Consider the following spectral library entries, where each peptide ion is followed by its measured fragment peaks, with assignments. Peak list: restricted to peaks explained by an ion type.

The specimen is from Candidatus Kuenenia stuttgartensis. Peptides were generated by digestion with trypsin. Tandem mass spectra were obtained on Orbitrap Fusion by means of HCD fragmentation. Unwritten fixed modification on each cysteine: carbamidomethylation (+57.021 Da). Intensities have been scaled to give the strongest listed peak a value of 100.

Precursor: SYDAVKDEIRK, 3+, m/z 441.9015
223.109[100] a2+
660.372[50] y5+
788.467[36] y6+
129.103[31] y1-H2O+
537.304[27] y9++
136.077[25] imm(Y)
394.737[14] y6++
545.344[13] y4+
187.073[13] int DA
416.301[11] y3+
479.790[9] y8++
444.272[8] y7++
159.077[8] int DA-CO
251.104[7] b2+
887.537[6] y7+
279.099[6] int YD
143.119[6] int AV-CO
350.137[5] int YDA
618.836[5] y10++
642.361[4] y5-H2O+
386.224[4] y6-NH3++
147.114[4] y1+
366.132[3] b3+
228.172[3] int VK
528.790[3] y9-NH3++
528.299[3] y9-H2O++
130.087[3] y1-NH3+
643.342[3] y5-NH3+
330.689[3] y5++
303.216[2] y2+
286.141[2] int DAV
771.443[2] y6-NH3+
770.457[2] y6-H2O+
958.574[1] y8+
264.170[1] y4-H2O++
527.333[1] y4-H2O+
514.266[1] int DEIR
385.732[1] y6-H2O++
171.114[1] int AV
233.093[1] b2-H2O+
Assignment confidence: secure

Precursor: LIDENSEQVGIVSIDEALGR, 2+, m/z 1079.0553
1129.626[100] y11+
860.451[55] y8+
959.520[50] y9+
1228.694[33] y12+
660.334[21] y6+
545.307[18] y5+
1356.754[16] y13+
232.142[12] y2+
1072.604[12] y10+
416.264[12] y4+
199.181[10] a2+
773.419[10] y7+
342.204[8] b3+
359.122[8] int DEN
345.226[7] y3+
1485.798[7] y14+
1028.494[7] b9+
245.078[7] int DE
1572.831[6] y15+
1339.726[6] y13-NH3+
929.424[5] b8+
227.176[5] b2+
783.355[5] b7-H2O+
672.323[5] b6+
585.290[4] b5+
471.246[4] b4+
Assignment confidence: secure

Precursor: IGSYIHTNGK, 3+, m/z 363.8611
136.076[100] imm(Y)
204.135[25] y2+
129.103[24] y1-H2O+
556.286[20] y5+
419.227[16] y4+
538.276[12] y5-H2O+
318.179[11] y3+
147.114[8] y1+
669.371[7] y6+
130.087[7] y1-NH3+
143.119[5] a2+
278.647[5] y5++
410.180[5] int HTNG
186.125[4] y2-H2O+
301.152[4] y3-NH3+
401.216[4] y4-H2O+
539.260[3] y5-NH3+
402.200[3] y4-NH3+
Assignment confidence: secure

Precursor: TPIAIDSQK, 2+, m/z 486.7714
661.355[100] y6+
774.440[52] y7+
436.250[33] y8++
183.150[32] int PI-CO
171.114[27] a2+
590.318[27] y5+
362.205[21] y3+
199.109[21] b2+
477.233[18] y4+
211.145[13] int PI
129.103[12] y1-H2O+
312.193[9] b3+
871.493[9] y8+
383.231[8] b4+
282.183[8] int PIA
147.114[8] y1+
185.130[6] int IA
258.146[5] y2-NH3+
294.183[5] b3-H2O+
275.173[5] y2+
157.134[4] int IA-CO
130.087[4] y1-NH3+
510.295[4] int PIAID
300.157[3] int AID
643.345[3] y6-H2O+
216.099[3] int SQ
387.190[3] int AIDS
257.162[3] y2-H2O+
611.344[2] b6+
331.127[2] int DSQ
644.327[2] y6-NH3+
459.222[2] y4-H2O+
460.207[2] y4-NH3+
181.098[2] b2-H2O+
756.431[2] y7-H2O+
395.267[2] int PIAI
313.116[2] int DSQ-H2O
477.771[2] precursor-H2O++
496.316[2] b5+
365.220[2] b4-H2O+
757.414[2] y7-NH3+
413.242[1] int IAID
Assignment confidence: secure

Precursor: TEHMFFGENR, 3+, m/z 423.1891
120.082[100] imm(F)
475.229[77] y4+
368.159[44] b3+
289.164[32] y2+
622.298[21] y5+
499.200[17] b4+
175.120[13] y1+
272.137[13] y2-NH3+
418.207[11] y3+
350.148[10] b3-H2O+
646.269[8] b5+
269.108[8] int HM
267.110[7] int EH
471.206[7] a4+
769.367[7] y6+
249.100[6] int EH-H2O
458.203[6] y4-NH3+
900.409[5] y7+
618.274[5] a5+
187.073[5] int GE
457.218[4] y4-H2O+
481.189[4] b4-H2O+
159.077[4] int GE-CO
400.196[4] y3-H2O+
158.093[4] y1-NH3+
398.152[4] int EHM
628.259[3] b5-H2O+
203.104[3] a2+
380.141[2] int EHM-H2O
416.178[2] int HMF
605.270[2] y5-NH3+
241.113[2] int HM-CO
Assignment confidence: secure

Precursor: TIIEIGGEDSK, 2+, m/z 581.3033
187.145[100] a2+
947.473[74] y9+
705.345[56] y7+
215.140[55] b2+
592.261[48] y6+
834.389[37] y8+
147.114[28] y1+
243.135[18] int IE
129.103[16] y1-H2O+
130.087[14] y1-NH3+
816.378[12] y8-H2O+
234.146[11] y2+
457.268[9] b4+
535.239[8] y5+
357.179[8] int EIGG
328.225[7] b3+
349.174[7] y3+
244.094[5] int GGE
228.136[5] int IGG
359.122[4] int GGED
Assignment confidence: secure